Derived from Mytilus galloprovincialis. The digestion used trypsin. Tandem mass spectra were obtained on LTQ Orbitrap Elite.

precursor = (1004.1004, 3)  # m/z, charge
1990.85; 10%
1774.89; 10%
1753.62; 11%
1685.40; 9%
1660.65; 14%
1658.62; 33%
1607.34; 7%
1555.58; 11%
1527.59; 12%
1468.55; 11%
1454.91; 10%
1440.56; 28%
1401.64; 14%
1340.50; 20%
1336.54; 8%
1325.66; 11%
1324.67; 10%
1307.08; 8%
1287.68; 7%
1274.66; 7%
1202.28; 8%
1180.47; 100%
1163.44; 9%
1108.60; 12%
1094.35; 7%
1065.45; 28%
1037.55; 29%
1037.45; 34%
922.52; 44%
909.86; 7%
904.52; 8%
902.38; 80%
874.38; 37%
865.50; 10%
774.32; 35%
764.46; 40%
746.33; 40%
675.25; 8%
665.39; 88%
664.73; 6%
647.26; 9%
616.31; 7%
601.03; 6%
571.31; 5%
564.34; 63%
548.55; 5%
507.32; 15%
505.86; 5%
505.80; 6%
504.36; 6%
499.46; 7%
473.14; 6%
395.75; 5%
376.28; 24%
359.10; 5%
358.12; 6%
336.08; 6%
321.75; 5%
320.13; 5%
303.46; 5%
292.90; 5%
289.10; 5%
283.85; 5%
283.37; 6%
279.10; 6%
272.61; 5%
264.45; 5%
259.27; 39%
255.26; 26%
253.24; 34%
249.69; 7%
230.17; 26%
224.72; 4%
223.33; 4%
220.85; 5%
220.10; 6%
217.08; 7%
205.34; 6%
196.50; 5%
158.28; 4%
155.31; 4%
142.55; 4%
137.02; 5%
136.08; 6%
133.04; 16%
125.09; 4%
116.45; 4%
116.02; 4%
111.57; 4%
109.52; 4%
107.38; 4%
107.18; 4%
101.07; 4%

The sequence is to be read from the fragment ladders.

A neutral mass of 3009.279 Da follows from the precursor at m/z 1004.1004 with charge 3+.

y series read C-terminus first; origin at water plus a proton (19.018):
y1 376.28: +357.26 = K(+229.16)
y2 507.32: +131.04 = M
y3 564.34: +57.02 = G
y4 665.39: +101.05 = T
y5 764.46: +99.07 = V
y6 865.50: +101.04 = T
y7 922.52: +57.02 = G
y8 1037.55: +115.03 = D
y9 1108.60: +71.05 = A
y11 1324.67: +216.07 = a gap (could be D + T, or E + S, in either order)
Gap from the last y ion to MH+: 1685.62 = a gap of unknown composition

Stepping through the b ions from the N-terminus, beginning from a proton (1.007):
b ion 675.25: +674.24 = a gap of unknown composition
b ion 774.32: +99.07 = V
b ion 902.38: +128.06 = Q
b ion 1065.45: +163.07 = Y
b ion 1180.47: +115.02 = D
b ion 1340.50: +160.03 = C(+57.02)
b ion 1468.55: +128.05 = Q
b ion 1555.58: +87.03 = S

From b 1555.58, y 1324.67 and the neutral mass: 131.04 = M

Putting the steps together: [674.24 Da]VQYDC[Carbamidomethyl]QSM[216.07 Da]ADGTVTGMK[TMT6plex]. This is not a full sequence.

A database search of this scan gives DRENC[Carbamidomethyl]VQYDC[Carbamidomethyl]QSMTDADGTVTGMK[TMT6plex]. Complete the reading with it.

The gap of 674.24 is DRENC[Carbamidomethyl], calculated 674.244.
The gap of 216.07 is TD, calculated 216.075.
Peptide mass: 3009.278 Da (calculated).

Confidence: 99%
Peak assignments: Imm-Q at 101.07, Imm-C(cam) at 133.04, Imm-Y at 136.08, internal-TD at 217.08, intact tag at 230.17, internal-YD at 279.10, internal-C[Carbamidomethyl]Q at 289.10, internal-SMT at 320.13, y1+ at 376.28, y2+ at 507.32, y3+ at 564.34, a5+ at 647.26, y4+ at 665.39, b5+ at 675.25, a6+ at 746.33, y5+ at 764.46, b6+ at 774.32, y6+ at 865.50, a7+ at 874.38, b7+ at 902.38, y7-H2O+ at 904.52, y7+ at 922.52, a8+ at 1037.45, y8+ at 1037.55, b8+ at 1065.45, y9+ at 1108.60, b9-NH3+ at 1163.44, b9+ at 1180.47, y11+ at 1324.67, b10+ at 1340.50, a11+ at 1440.56, b11+ at 1468.55, a12+ at 1527.59, b12+ at 1555.58